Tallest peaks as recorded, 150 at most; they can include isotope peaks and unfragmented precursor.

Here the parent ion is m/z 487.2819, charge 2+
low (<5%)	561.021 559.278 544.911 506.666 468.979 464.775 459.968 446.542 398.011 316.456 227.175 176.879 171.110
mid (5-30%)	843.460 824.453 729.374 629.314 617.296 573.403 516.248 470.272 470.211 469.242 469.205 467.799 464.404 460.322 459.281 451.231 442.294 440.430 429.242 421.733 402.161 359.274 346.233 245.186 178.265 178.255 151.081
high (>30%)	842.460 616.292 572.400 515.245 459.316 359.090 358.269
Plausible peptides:
1) GQSELTLLL: 99%
Formula: C43H76N10O15; Mass error: +0.1 ppm; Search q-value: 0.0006; Protein match: eIF5-mimic protein 2 (BZW1, Q7L1Q6); Residues: 335-343; Taxon: Homo sapiens; Residues whose order the peaks leave open: G1-E4
Peaks accounted for: y2-H2O 227.175, y2 245.186, y3 358.269, y3 13C 359.274, b4 402.161, y4 459.316, y4 13C 460.322, b5 515.245, b5 13C 516.248, y5 572.400, y5 13C 573.403, b6 616.292, b6 13C 617.296, b7 729.374, b8-H2O 824.453, b8 842.460, b8 13C 843.460

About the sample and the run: Source organism: Homo sapiens. Sample details: material: brain tumor tissue; clinical group: medulloblastoma; extract: HLA class I immunoprecipitation (W6/32). Enzyme field: none; sample not digested. Instrument: Orbitrap Fusion Lumos (fragmentation by CID).